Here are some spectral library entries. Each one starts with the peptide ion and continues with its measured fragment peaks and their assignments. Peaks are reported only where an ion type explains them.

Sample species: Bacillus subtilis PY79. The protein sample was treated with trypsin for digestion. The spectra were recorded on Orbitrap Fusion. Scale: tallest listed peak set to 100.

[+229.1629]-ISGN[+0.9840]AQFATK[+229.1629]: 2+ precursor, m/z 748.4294
120.081 5 immonium F
230.171 100 intact tag
315.260 21 a1
343.255 22 b1
376.277 24 y1
430.288 8 b2
459.314 5 a3
477.325 14 y2
487.309 6 b3
530.352 6 y3-H2O
548.362 11 y3
602.336 50 b4
673.374 9 b5
695.431 10 y4
773.439 3 a6
801.433 11 b6
823.489 4 y5
894.526 32 y6
920.506 6 a7
948.502 5 b7
1009.552 4 y7
1019.536 4 b8
1066.572 3 y8
1153.606 13 y9
Estimated confidence: 99%